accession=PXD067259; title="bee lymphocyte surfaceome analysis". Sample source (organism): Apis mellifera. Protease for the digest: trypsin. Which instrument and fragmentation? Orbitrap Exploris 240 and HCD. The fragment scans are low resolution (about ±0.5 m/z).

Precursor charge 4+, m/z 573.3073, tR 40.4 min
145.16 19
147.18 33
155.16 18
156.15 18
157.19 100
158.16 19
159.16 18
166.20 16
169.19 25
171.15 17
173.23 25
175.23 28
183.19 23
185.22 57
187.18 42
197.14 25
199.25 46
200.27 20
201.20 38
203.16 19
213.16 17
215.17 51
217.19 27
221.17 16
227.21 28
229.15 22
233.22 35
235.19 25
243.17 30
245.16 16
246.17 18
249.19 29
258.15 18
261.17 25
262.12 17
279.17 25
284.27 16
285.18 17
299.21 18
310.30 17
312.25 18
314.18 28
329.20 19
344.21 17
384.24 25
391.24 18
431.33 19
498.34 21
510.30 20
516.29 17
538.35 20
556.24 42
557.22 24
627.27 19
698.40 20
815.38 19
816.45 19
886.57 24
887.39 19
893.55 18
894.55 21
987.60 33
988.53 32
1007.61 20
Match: ALVFHPTDPVLITASDDHTLK (fairly high, 90%)
Mass error: -0.2 ppm
Matched intensity: 20%
Bond coverage: 8 of 20
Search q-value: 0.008
Observed mass: 2289.200 Da
What each peak is: 147.18 = y1; 498.34 = y4; 815.38 = y7; 886.57 = y8; 987.60 = y9; 185.22 = b2; 284.27 = b3; 431.33 = b4; 157.19 = a2